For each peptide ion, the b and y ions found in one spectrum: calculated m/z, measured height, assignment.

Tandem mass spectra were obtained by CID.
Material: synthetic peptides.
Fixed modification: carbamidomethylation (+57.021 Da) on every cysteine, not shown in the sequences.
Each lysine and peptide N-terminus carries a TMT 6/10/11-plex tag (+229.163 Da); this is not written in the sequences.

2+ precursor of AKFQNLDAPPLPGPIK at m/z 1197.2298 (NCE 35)
376.276, 70 <y(1)> / 586.413, 90 <y(3)> / 643.434, 40 <y(4)> / 658.465, 40 <b(2)> / 673.916, 20 <y(11) 2+> / 722.422, 30 <b(9) 2+> / 740.487, 799 <y(5)> / 805.534, 30 <b(3)> /
827.490, 20 <b(11) 2+> / 853.571, 30 <y(6)> / 933.592, 40 <b(4)> / 950.624, 100 <y(7)> / 1009.596, 20 <b(15) 2+> / 1047.130, 80 <y(15) 2+> / 1047.635, 729 <b(5)> / 1118.714, 649 <y(9)> /
1160.719, 90 <b(6)> / 1233.740, 40 <y(10)> / 1275.746, 999 <b(7)> / 1346.824, 769 <y(11)> / 1443.836, 60 <b(9)> / 1460.867, 30 <y(12)> / 1540.889, 10 <b(10)> / 1588.926, 10 <y(13)> /
1653.973, 619 <b(11)> / 1735.994, 30 <y(14)> / 1751.026, 10 <b(12)> / 1808.047, 50 <b(13)>

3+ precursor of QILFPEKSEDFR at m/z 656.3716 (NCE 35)
322.187, 250 <y(2)> / 358.229, 30 <b(1)> / 471.313, 30 <b(2)> / 505.777, 20 <y(6) 2+> / 584.397, 40 <b(3)> / 618.825, 20 <y(8) 2+> / 692.359, 10 <y(9) 2+> / 731.465, 40 <b(4)> /
748.901, 20 <y(10) 2+> / 765.950, 40 <b(9) 2+> / 805.443, 30 <y(11) 2+> / 823.464, 999 <b(10) 2+> / 896.998, 20 <b(11) 2+> / 957.561, 10 <b(6)>

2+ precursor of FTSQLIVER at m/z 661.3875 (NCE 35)
304.162, 50 <y(2)> / 377.239, 310 <b(1)> / 403.230, 230 <y(3)> / 478.286, 160 <b(2)> / 516.314, 140 <y(4)> / 565.318, 140 <b(3)> / 629.398, 150 <y(5)> / 693.377, 529 <b(4)> /
757.457, 110 <y(6)> / 806.461, 999 <b(5)> / 844.489, 360 <y(7)> / 919.545, 949 <b(6)> / 945.536, 789 <y(8)> / 1018.613, 539 <b(7)> / 1147.656, 879 <b(8)>

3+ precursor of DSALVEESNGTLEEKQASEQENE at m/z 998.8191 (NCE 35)
345.197, 170 <b(1)> / 391.146, 10 <y(3)> / 432.229, 20 <b(2)> / 503.266, 40 <b(3)> / 519.205, 70 <y(4)> / 616.350, 90 <b(4)> / 646.320, 70 <y(9) 2+> / 648.247, 50 <y(5)> /
710.841, 50 <y(10) 2+> / 715.419, 170 <b(5)> / 735.279, 150 <y(6)> / 775.363, 60 <y(11) 2+> / 806.316, 120 <y(7)> / 831.905, 60 <y(12) 2+> / 844.461, 230 <b(6)> / 882.428, 240 <y(13) 2+> /
910.939, 110 <y(14) 2+> / 934.375, 360 <y(8)> / 967.961, 639 <y(15) 2+> / 973.504, 230 <b(7)> / 1031.041, 599 <b(15) 2+> / 1060.536, 80 <b(8)> / 1075.998, 20 <y(17) 2+> / 1095.071, 410 <b(16) 2+> /
1130.589, 999 <b(17) 2+> / 1140.519, 90 <y(18) 2+> / 1174.105, 170 <b(18) 2+> / 1174.579, 450 <b(9)> / 1190.053, 60 <y(19) 2+> / 1231.600, 20 <b(10)> / 1238.626, 709 <b(19) 2+> / 1246.595, 40 <y(20) 2+> /
1291.633, 50 <y(9)> / 1302.656, 310 <b(20) 2+> / 1325.630, 160 <y(22) 2+> / 1332.648, 40 <b(11)> / 1367.177, 110 <b(21) 2+> / 1420.675, 240 <y(10)> / 1445.732, 20 <b(12)> / 1549.718, 30 <y(11)> /
1574.775, 20 <b(13)> / 1662.802, 10 <y(12)>

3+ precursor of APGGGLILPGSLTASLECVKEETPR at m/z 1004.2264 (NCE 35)
301.207, 80 <b(1)> / 373.219, 60 <y(3)> / 398.260, 20 <b(2)> / 455.282, 10 <b(3)> / 494.785, 70 <y(6) 2+> / 502.262, 80 <y(4)> / 512.303, 20 <b(4)> / 569.324, 40 <b(5)> /
624.334, 110 <y(8) 2+> / 631.305, 40 <y(5)> / 682.409, 140 <b(6)> / 688.856, 20 <y(9) 2+> / 745.398, 40 <y(10) 2+> / 788.914, 40 <y(11) 2+> / 795.493, 220 <b(7)> / 824.432, 10 <y(12) 2+> /
874.956, 60 <y(13) 2+> / 908.577, 390 <b(8)> / 931.498, 30 <y(14) 2+> / 975.014, 70 <y(15) 2+> / 988.562, 60 <y(6)> / 1052.051, 470 <y(17) 2+> / 1062.651, 20 <b(10)> / 1087.631, 30 <y(7)> /
1108.593, 170 <y(18) 2+> / 1149.683, 20 <b(11)> / 1165.135, 100 <y(19) 2+> / 1190.687, 100 <b(20) 2+> / 1221.677, 20 <y(20) 2+> / 1247.661, 90 <y(8)> / 1250.188, 50 <y(21) 2+> / 1255.209, 160 <b(21) 2+> /
1262.767, 20 <b(12)> / 1278.699, 70 <y(22) 2+> / 1307.210, 50 <y(23) 2+> / 1319.730, 200 <b(22) 2+> / 1355.736, 999 <y(24) 2+> / 1370.254, 30 <b(23) 2+> / 1376.704, 60 <y(9)> / 1418.780, 60 <b(24) 2+> /
1434.852, 10 <b(14)> / 1489.788, 40 <y(10)> / 1576.820, 30 <y(11)> / 1647.857, 20 <y(12)> / 1748.905, 30 <y(13)> / 1764.010, 20 <b(17)> / 1861.989, 10 <y(14)>

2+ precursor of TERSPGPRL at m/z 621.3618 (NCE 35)
331.218, 10 <b(1)> / 391.735, 40 <y(7) 2+> / 442.277, 20 <y(4)> / 460.260, 120 <b(2)> / 477.764, 20 <b(7) 2+> / 539.330, 90 <y(5)> / 555.815, 999 <b(8) 2+> / 626.362, 30 <y(6)> /
703.394, 30 <b(4)> / 782.463, 80 <y(7)> / 857.468, 10 <b(6)> / 954.521, 10 <b(7)>

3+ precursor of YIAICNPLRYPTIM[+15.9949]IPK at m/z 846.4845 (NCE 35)
376.276, 599 <y(1)> / 473.328, 999 <y(2)> / 474.293, 200 <y(6) 2+> / 506.318, 400 <b(2)> / 577.355, 400 <b(3)> / 665.879, 400 <b(9) 2+> / 682.402, 200 <y(9) 2+> / 690.439, 200 <b(4)> /
733.448, 599 <y(4)> / 747.410, 599 <b(10) 2+> / 787.471, 599 <y(11) 2+> / 795.937, 799 <b(11) 2+> / 903.003, 799 <b(13) 2+> / 924.507, 400 <y(13) 2+> / 964.512, 200 <b(6)> / 976.520, 400 <b(14) 2+> /
981.049, 400 <y(14) 2+> / 1016.568, 400 <y(15) 2+> / 1033.062, 599 <b(15) 2+> / 1044.632, 200 <y(7)> / 1073.110, 400 <y(16) 2+> / 1081.589, 200 <b(16) 2+>

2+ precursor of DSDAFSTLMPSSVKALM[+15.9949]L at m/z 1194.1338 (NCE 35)
345.197, 44 <b(1)> / 432.229, 44 <b(2)> / 547.256, 588 <b(3)> / 618.293, 191 <b(4)> / 765.362, 309 <b(5)> / 820.516, 88 <y(5)> / 852.394, 191 <b(6)> / 919.585, 44 <y(6)> /
953.441, 338 <b(7)> / 963.008, 323 <b(14) 2+> / 998.527, 543 <b(15) 2+> / 1006.617, 88 <y(7)> / 1022.039, 118 <y(17) 2+> / 1055.069, 999 <b(16) 2+> / 1066.525, 793 <b(8)> / 1093.649, 59 <y(8)> /
1128.586, 206 <b(17) 2+> / 1197.566, 382 <b(9)> / 1321.742, 309 <y(10)> / 1381.651, 44 <b(11)> / 1434.826, 103 <y(11)> / 1468.683, 15 <b(12)> / 1535.874, 88 <y(12)> / 1567.751, 44 <b(13)> /
1622.906, 118 <y(13)> / 1769.974, 44 <y(14)> / 1841.011, 132 <y(15)>

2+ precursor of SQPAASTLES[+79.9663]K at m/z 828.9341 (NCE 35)
317.202, 40 <b(1)> / 376.276, 190 <y(1)> / 445.261, 200 <b(2)> / 487.244, 30 <y(6) 2+> / 542.314, 20 <b(3)> / 543.274, 40 <y(2)> / 558.281, 10 <y(8) 2+> / 613.351, 70 <b(4)> /
672.317, 60 <y(3)> / 684.388, 80 <b(5)> / 771.420, 999 <b(6)> / 785.401, 150 <y(4)> / 872.468, 30 <b(7)> / 886.448, 20 <y(5)> / 973.480, 40 <y(6)> / 985.552, 30 <b(8)> /
1044.518, 20 <y(7)> / 1114.594, 250 <b(9)> / 1115.555, 80 <y(8)> / 1212.607, 90 <y(9)> / 1281.593, 40 <b(10)>

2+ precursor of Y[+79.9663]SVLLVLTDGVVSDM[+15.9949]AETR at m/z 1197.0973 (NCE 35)
473.200, 70 <b(1)> / 476.246, 40 <y(4)> / 560.232, 80 <b(2)> / 598.267, 20 <y(11) 2+> / 623.282, 150 <y(5)> / 648.790, 20 <y(12) 2+> / 659.300, 110 <b(3)> / 705.332, 30 <y(13) 2+> /
738.309, 40 <y(6)> / 772.384, 310 <b(4)> / 825.341, 160 <y(7)> / 867.951, 20 <y(16) 2+> / 885.468, 450 <b(5)> / 917.485, 60 <y(17) 2+> / 924.409, 160 <y(8)> / 961.001, 40 <y(18) 2+> /
984.537, 649 <b(6)> / 1023.478, 140 <y(9)> / 1080.499, 969 <y(10)> / 1097.621, 430 <b(7)> / 1198.669, 20 <b(8)> / 1296.574, 270 <y(12)> / 1313.696, 999 <b(9)> / 1370.717, 60 <b(10)> /
1409.658, 370 <y(13)> / 1469.785, 140 <b(11)> / 1508.726, 220 <y(14)> / 1568.854, 110 <b(12)> / 1621.810, 110 <y(15)> / 1655.886, 10 <b(13)> / 1734.894, 70 <y(16)> / 1770.913, 170 <b(14)> /
1833.963, 20 <y(17)> / 1917.948, 20 <b(15)> / 1920.995, 20 <y(18)> / 1988.985, 10 <b(16)>

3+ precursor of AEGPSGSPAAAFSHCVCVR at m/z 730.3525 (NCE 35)
274.187, 30 <y(2)> / 301.207, 80 <b(1)> / 430.250, 200 <b(2)> / 434.218, 230 <y(3)> / 487.271, 30 <b(3)> / 533.286, 140 <y(4)> / 584.324, 30 <b(4)> / 603.779, 180 <y(10) 2+> /
639.298, 50 <y(11) 2+> / 671.356, 250 <b(5)> / 687.824, 10 <y(12) 2+> / 693.317, 749 <y(5)> / 748.870, 70 <b(14) 2+> / 759.851, 60 <y(14) 2+> / 803.367, 10 <y(15) 2+> / 815.410, 999 <b(7)> /
828.885, 280 <b(15) 2+> / 830.376, 659 <y(6)> / 851.893, 50 <y(16) 2+> / 878.420, 150 <b(16) 2+> / 880.404, 140 <y(17) 2+> / 912.462, 40 <b(8)> / 917.408, 749 <y(7)> / 944.925, 60 <y(18) 2+> /
958.435, 80 <b(17) 2+> / 983.500, 170 <b(9)> / 1007.969, 190 <b(18) 2+> / 1054.537, 170 <b(10)> / 1064.476, 509 <y(8)> / 1125.574, 270 <b(11)> / 1135.514, 290 <y(9)> / 1206.551, 120 <y(10)> /
1272.642, 110 <b(12)> / 1277.588, 50 <y(11)> / 1359.674, 100 <b(13)> / 1374.641, 70 <y(12)>